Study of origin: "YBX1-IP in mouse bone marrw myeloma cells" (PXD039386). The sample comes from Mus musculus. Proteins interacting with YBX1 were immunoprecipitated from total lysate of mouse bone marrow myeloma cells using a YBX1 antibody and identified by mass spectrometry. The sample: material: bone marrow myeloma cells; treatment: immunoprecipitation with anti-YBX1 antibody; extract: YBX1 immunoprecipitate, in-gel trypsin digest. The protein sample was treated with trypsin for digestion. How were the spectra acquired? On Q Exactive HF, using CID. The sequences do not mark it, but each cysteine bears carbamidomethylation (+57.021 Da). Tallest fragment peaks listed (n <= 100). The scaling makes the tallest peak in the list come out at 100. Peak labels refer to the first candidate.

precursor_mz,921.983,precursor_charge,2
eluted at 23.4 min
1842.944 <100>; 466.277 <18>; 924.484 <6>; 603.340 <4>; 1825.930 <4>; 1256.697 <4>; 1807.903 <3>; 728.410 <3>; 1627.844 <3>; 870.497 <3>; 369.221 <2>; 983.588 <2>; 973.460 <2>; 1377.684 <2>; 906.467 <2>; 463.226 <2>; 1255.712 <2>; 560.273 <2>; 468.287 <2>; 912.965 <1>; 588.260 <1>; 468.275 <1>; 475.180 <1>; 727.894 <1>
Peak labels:
precursor: 1842.944
y4: 466.277
y5: 603.340
y14^2: 728.410
y16: 1627.844
y8: 870.497
y3: 369.221
y9: 983.588
b10: 973.460
b14: 1377.684
y12: 1255.712
a6: 560.273
precursor-18^2: 912.965
b6: 588.260
b5: 475.180
Call: SQGDSIGSQLGPIHPPPR 99%
Chemical formula: C79H127N25O26
Monoisotopic mass: 1841.9384 Da
Bond coverage: 9 of 17
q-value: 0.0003
Protein's organism: Mus musculus
Peptide ends: one end was not made by the enzyme